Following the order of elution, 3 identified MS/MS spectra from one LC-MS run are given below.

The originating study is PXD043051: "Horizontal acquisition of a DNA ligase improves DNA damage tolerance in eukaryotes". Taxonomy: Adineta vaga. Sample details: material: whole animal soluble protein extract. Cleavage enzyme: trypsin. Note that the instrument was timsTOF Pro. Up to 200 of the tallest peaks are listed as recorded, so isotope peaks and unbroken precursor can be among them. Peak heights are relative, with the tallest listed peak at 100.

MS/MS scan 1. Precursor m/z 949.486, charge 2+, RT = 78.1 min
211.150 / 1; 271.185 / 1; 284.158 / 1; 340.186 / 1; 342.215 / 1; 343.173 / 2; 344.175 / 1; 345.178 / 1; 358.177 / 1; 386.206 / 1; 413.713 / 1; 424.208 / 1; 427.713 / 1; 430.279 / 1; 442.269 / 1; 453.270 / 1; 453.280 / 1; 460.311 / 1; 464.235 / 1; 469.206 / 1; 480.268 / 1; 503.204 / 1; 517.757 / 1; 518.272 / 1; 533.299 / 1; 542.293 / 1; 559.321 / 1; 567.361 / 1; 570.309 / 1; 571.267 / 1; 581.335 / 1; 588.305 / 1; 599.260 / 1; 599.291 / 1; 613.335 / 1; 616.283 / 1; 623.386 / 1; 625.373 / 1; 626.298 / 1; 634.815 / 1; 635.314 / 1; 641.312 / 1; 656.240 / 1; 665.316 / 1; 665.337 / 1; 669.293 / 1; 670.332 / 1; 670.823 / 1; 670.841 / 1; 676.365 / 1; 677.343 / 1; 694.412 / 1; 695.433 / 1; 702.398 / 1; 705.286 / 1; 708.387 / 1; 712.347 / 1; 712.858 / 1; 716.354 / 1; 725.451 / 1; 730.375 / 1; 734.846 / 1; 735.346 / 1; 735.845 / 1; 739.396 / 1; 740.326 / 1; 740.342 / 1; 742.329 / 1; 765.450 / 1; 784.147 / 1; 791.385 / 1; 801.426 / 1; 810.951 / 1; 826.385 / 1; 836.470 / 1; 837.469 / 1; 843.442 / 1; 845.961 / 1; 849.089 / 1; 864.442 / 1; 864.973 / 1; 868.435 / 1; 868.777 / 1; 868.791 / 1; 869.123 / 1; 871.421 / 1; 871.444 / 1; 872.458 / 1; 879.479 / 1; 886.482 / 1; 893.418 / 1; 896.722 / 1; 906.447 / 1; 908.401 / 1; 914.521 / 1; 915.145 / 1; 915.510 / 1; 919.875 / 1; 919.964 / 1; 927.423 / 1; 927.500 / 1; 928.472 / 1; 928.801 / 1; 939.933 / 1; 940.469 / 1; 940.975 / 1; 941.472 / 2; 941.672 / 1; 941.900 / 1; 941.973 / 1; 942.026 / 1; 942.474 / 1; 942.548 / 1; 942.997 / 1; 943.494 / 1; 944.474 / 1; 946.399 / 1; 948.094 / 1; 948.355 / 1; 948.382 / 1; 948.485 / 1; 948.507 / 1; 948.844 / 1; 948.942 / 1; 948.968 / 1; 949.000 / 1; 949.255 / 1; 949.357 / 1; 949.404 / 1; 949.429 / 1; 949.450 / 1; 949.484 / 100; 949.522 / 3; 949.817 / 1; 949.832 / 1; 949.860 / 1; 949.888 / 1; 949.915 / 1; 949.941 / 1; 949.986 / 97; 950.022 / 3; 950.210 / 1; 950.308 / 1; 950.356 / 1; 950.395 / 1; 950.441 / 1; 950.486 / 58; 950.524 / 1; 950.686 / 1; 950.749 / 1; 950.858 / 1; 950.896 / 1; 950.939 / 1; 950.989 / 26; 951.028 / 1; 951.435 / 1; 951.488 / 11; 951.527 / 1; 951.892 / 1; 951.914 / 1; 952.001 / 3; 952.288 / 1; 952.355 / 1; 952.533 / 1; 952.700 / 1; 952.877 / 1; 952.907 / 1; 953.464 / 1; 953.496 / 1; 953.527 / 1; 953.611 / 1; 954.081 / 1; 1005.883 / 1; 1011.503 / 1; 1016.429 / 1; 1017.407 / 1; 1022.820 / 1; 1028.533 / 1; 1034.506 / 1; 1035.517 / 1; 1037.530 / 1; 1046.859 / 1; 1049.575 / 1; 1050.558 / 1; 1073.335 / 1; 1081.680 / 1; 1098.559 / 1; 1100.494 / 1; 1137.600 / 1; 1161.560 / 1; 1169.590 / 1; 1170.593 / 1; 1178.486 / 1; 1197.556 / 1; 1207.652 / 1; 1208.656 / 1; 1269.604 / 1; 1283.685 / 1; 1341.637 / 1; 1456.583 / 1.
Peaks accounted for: y4 430.279; y5 559.321; y10 1098.559; y11 1169.590; y16(2+) 871.421; b3 343.173; b4 503.204; b5 616.283; b8 871.444; b9 1034.506; b9(2+) 517.757; b10 1197.556; b10(2+) 599.291; b11(2+) 634.815; b12(2+) 670.332; b13(2+) 734.846; y3-NH3 342.215; y5-NH3 542.293; y6-NH3 613.335; b5-NH3 599.260; b6-NH3 712.347; b8-NH3(2+) 427.713; b11-NH3(2+) 626.298; parent-H2O(2+) 940.469; parent-NH3(2+) 940.975; parent(2+) 949.484; int AAYY 469.206; b3 M+1 344.175; b11(2+) M+1 635.314; parent-NH3(2+) M+1 941.472; parent-NH3(2+) M+2 941.973; parent-NH3(2+) M+3 942.474; y11 M+1 1170.593
Peptide matches:
  RADC[Carbamidomethyl]ILAAYYAAEAALR - secure
Modifications: carbamidomethylation on C4
Formula: C83H132N24O25S
Theoretical neutral mass: 1896.9516 Da
Residues the ladder does not order: A2-D3, A14-R17

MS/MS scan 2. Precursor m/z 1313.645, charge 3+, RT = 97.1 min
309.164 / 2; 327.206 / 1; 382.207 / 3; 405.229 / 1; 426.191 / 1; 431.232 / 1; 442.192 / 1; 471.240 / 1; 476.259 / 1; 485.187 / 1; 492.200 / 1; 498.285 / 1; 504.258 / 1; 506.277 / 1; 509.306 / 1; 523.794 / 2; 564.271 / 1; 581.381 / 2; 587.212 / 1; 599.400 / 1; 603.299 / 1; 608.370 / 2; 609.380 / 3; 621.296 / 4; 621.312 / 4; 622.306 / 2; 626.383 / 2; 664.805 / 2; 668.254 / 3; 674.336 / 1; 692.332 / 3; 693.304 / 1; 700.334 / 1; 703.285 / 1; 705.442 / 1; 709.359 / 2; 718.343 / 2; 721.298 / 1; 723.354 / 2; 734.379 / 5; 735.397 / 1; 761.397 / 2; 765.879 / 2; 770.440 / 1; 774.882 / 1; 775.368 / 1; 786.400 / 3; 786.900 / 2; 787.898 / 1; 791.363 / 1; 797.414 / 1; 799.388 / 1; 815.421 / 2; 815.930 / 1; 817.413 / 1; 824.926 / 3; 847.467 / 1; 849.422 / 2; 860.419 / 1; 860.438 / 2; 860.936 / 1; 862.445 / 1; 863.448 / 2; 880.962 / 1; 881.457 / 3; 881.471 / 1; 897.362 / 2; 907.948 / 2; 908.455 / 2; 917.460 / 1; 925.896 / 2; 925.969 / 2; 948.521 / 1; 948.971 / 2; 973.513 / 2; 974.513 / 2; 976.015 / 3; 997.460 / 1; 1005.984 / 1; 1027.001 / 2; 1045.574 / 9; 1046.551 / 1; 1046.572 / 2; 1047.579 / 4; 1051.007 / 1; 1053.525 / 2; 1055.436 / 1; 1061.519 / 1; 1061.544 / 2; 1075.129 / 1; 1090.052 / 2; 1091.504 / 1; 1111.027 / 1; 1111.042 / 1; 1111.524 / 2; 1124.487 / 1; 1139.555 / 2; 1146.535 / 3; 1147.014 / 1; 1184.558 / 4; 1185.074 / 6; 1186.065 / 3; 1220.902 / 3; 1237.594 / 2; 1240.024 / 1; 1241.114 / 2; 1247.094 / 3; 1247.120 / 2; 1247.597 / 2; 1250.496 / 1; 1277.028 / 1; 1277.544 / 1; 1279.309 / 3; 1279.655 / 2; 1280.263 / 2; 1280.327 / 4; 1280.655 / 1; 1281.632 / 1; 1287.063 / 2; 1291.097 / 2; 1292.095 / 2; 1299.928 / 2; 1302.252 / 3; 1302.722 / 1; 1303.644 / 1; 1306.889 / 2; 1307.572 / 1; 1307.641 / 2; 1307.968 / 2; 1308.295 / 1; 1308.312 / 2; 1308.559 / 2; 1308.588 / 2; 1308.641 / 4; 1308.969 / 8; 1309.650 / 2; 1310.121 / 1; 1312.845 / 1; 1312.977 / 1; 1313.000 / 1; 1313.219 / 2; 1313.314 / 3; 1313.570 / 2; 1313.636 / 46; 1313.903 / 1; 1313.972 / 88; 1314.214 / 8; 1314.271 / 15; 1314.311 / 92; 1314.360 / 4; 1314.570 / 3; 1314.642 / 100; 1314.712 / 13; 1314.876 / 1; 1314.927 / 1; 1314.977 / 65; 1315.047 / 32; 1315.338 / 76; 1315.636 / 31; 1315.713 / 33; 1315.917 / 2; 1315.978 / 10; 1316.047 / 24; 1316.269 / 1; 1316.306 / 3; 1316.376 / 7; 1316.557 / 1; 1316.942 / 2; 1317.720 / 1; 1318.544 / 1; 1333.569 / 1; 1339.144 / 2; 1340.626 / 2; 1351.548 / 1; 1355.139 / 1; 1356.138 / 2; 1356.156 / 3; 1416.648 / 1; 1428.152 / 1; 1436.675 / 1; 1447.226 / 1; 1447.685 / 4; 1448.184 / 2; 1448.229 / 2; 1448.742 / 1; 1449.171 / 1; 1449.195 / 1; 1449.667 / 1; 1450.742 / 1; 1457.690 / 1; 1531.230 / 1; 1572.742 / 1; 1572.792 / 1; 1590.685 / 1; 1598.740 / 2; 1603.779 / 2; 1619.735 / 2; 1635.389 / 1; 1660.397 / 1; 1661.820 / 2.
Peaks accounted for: y3 405.229; y4 506.277; y5 621.296; y6 734.379; y7 847.467; y8 948.521; y9 1045.574; y13(2+) 786.400; y16(2+) 997.460; y19(2+) 1146.535; b5 564.271; b6 692.332; b9 1061.544; b14(2+) 774.882; b16(2+) 880.962; b18(2+) 973.513; b19(2+) 1053.525; b20(2+) 1111.042; b21(2+) 1184.558; b25(2+) 1447.685; y5-H2O 603.299; y12-NH3 1457.690; y21-H2O(2+) 1237.594; b6-H2O 674.336; b14-H2O(2+) 765.879; b15-H2O(2+) 815.421; b23-H2O(2+) 1281.632; parent-H2O(3+) 1307.641; parent(3+) 1313.636; y13(2+) M+1 786.900; b16(2+) M+1 881.471; y9 M+1 1046.572; parent-H2O(3+) M+1 1307.968; parent-H2O(3+) M+2 1308.295; parent-H2O(3+) M+2 1308.312; parent-H2O(3+) M+3 1308.641; parent(3+) M+1 1313.972; parent(3+) M+2 1314.311; parent(3+) M+3 1314.642; b25(2+) M+1 1448.184
Peptide matches:
  SPEHIQQQLSDAITVIGKC[Carbamidomethyl]DFPDQWPTLLDTMVR - probable
Modifications: carbamidomethylation on C19
Formula: C173H272N46O55S2
Theoretical neutral mass: 3937.9343 Da
Residues the ladder does not order: S1-I5, Q7-L9, S10-T14, G17-K18, P22-W25, M32-R34

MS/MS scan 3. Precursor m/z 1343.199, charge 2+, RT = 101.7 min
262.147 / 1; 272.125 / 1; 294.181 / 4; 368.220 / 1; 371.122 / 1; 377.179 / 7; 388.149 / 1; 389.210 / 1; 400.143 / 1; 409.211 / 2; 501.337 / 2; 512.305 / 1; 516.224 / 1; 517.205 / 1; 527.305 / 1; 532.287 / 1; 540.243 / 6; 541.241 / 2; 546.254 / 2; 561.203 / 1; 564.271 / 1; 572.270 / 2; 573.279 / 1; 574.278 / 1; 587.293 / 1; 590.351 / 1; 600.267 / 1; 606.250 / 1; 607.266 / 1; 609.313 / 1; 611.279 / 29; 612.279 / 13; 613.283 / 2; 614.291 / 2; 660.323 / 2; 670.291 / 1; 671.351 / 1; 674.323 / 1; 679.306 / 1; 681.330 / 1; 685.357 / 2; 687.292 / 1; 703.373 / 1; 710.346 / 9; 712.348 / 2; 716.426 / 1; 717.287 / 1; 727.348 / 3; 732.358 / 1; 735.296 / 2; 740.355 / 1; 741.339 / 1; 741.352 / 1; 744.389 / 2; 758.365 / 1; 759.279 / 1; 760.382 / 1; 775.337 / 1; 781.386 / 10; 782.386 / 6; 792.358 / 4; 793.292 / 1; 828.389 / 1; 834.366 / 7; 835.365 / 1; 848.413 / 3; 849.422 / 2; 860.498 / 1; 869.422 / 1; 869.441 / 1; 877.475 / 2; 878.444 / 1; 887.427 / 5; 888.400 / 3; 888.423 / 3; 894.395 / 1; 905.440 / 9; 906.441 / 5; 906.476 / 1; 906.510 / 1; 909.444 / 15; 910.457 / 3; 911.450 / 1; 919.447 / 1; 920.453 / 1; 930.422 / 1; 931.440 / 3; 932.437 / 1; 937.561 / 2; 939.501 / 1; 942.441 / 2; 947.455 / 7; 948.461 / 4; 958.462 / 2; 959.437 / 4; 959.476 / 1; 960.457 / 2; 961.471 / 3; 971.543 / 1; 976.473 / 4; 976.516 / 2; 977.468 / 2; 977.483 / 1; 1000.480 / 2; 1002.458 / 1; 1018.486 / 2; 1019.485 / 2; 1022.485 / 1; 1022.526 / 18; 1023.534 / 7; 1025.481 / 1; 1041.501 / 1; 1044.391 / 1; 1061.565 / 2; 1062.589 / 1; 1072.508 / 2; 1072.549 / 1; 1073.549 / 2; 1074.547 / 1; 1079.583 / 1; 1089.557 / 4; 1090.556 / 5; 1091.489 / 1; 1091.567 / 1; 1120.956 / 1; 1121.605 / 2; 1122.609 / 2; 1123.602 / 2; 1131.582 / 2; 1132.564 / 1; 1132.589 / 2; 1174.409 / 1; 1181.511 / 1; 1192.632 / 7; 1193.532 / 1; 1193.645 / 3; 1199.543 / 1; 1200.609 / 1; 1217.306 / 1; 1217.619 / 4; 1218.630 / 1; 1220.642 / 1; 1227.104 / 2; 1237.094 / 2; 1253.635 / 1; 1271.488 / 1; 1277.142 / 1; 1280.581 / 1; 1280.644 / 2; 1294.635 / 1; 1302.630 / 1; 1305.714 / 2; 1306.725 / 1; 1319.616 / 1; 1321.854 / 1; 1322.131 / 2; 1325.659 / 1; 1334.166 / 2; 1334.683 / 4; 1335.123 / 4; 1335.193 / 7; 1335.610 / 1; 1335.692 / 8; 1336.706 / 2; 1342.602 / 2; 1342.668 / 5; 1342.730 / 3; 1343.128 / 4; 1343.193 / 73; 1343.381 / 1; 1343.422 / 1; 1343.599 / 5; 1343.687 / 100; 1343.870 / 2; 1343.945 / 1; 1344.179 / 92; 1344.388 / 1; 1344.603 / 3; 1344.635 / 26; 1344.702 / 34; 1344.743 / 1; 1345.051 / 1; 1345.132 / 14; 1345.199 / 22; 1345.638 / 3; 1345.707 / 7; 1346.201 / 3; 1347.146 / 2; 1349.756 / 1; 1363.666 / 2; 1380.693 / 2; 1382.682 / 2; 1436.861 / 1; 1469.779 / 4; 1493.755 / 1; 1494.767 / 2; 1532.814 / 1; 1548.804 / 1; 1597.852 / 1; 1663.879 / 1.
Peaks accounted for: y2 262.147; y3 377.179; y4 540.243; y5 611.279; y6 710.346; y7 781.386; y8 909.444; y9 1022.526; y10 1121.605; y11 1192.632; y12 1305.714; y19(2+) 1061.565; b5 564.271; b7 792.358; b8 905.440; b9 976.473; b10 1089.557; b11 1217.619; b12 1380.693; b13 1493.755; b15 1663.879; b5-H2O 546.254; b7-NH3 775.337; b8-H2O 887.427; b8-NH3 888.400; b9-H2O 958.462; b9-NH3 959.437; b12-NH3 1363.666; parent-NH3(2+) 1334.683; parent(2+) 1343.193; y4 M+1 541.241; y5 M+1 612.279; y5 M+2 613.283; y5 M+3 614.291; y7 M+1 782.386; b8-H2O M+1 888.423; b8 M+1 906.441; b9 M+1 977.468; b9 M+1 977.483; y9 M+1 1023.534; b10 M+1 1090.556; b10 M+2 1091.567; y10 M+1 1122.609; y11 M+1 1193.645; b11 M+1 1218.630; y12 M+1 1306.725; parent-NH3(2+) M+1 1335.193; parent-NH3(2+) M+2 1335.692; b13 M+1 1494.767
Peptide matches:
  FDTSLNNLAIQYLAVIQAVAYDSR - secure
Modifications: none
Formula: C121H189N31O38
Theoretical neutral mass: 2684.3810 Da
Residues the ladder does not order: F1-L5, S23-R24